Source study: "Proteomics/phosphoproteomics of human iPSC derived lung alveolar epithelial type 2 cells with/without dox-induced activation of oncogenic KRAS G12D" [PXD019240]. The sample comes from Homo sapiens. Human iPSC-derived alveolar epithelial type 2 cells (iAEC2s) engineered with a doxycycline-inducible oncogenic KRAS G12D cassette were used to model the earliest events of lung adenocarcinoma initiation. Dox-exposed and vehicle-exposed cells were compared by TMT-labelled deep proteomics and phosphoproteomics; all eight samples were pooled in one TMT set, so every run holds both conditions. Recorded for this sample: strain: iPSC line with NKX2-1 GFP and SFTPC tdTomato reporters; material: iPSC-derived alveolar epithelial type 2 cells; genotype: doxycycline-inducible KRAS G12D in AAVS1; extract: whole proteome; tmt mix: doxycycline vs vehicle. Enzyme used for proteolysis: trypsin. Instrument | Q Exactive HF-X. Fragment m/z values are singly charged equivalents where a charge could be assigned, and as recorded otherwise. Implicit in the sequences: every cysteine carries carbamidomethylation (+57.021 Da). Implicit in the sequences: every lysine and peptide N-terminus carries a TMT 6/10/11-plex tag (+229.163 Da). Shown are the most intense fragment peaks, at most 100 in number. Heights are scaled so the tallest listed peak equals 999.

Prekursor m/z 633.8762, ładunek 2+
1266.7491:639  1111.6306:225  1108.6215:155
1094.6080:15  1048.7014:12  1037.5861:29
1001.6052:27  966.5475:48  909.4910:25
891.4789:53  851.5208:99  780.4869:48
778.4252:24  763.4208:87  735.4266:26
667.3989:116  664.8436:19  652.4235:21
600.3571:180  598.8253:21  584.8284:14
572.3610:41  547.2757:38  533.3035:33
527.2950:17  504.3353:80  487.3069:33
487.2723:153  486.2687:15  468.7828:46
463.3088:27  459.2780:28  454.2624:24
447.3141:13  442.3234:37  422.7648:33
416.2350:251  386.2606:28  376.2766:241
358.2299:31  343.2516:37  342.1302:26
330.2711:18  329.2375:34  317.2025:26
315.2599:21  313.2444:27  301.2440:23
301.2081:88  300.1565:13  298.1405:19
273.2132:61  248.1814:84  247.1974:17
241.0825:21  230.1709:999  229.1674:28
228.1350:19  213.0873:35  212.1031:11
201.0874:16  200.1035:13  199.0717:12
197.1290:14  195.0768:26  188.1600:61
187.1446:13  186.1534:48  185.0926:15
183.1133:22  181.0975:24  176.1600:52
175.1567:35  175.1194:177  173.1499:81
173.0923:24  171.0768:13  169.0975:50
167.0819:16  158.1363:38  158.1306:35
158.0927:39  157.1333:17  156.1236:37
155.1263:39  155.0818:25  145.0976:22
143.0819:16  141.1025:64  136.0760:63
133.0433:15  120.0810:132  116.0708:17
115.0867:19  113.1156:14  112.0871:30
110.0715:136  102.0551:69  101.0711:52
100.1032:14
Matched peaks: 230.1709 = whole tag | 1266.7491 = parent | 416.2350 = b_2 | 376.2766 = y_1 | 600.3571 = b_4 | 487.2723 = b_3 | 667.3989 = y_3 | 851.5208 = y_5 | 301.2081 = b_1 | 763.4208 = b_5 | 504.3353 = y_2 | 136.0760 = imm. Y | 273.2132 = a_1 | 891.4789 = b_6 | 101.0711 = imm. Q | 966.5475 = y_6 | 780.4869 = y_4 | 572.3610 = a_4 | 487.3069 = y_2-NH3 | 459.2780 = a_3 | 735.4266 = a_5 | 300.1565 = internal DAL
Proposed peptide: ADALYQK
Probability correct: 99%
PTMs: only the fixed ones
Chemical formula: C52[13C]8H97N11[15N]2O16
Mass error: -0.5 ppm
Cleavages seen: 6 of 6
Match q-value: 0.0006
Source protein: Nitric oxide-associated protein 1 (NOA1, Q8NC60)
Position in protein: 574-580
Protein's organism: Homo sapiens
Measured neutral mass: 1265.738 Da
Order taken from the database: none